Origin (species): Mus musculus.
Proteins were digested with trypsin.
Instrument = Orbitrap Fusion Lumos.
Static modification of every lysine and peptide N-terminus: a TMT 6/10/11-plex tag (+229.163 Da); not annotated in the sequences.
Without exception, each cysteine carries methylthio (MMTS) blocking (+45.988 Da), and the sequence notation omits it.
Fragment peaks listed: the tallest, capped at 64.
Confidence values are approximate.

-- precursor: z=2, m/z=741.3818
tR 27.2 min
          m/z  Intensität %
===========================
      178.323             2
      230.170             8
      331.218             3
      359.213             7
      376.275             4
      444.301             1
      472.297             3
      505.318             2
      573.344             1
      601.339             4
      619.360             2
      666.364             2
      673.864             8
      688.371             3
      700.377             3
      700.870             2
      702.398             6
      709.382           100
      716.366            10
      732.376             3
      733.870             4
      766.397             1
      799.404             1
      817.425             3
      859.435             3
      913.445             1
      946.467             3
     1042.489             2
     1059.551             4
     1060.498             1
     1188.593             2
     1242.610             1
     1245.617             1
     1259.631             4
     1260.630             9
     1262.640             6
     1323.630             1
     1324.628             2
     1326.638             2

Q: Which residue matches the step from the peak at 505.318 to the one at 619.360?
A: The difference is 114.042, which corresponds to asparagine (N), residue mass 114.043.

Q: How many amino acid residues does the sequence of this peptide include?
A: Length: 8 residues.

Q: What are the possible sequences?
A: ELEDM(ox)NQ(deam)K
Confidence in the match: almost certain, 98%

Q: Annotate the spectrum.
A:
tag ion: 230.17
a1: 331.22
b1: 359.21
y1: 376.28
a2: 444.30
b2: 472.30
y2: 505.32
a3: 573.34
b3: 601.34
y3: 619.36
a4: 688.37
y4-CH4SO: 702.40
prec-CH4SO²⁺: 709.38
b4: 716.37
prec-H2O²⁺: 732.38
y4: 766.40
b5-CH4SO: 799.40
y5-CH4SO: 817.43
b6-CH4SO: 913.45
y6-CH4SO: 946.47
b7-CH4SO: 1042.49
y7-CH4SO: 1059.55

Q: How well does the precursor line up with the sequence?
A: The error is +0.4 ppm, given a calculated m/z of 741.3815.

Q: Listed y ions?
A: y1, y2, y3 and y4.

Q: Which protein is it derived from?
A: Troponin I, fast skeletal muscle (Tnni2, P13412), residues 92 to 99.

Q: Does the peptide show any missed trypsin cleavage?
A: No missed cleavages.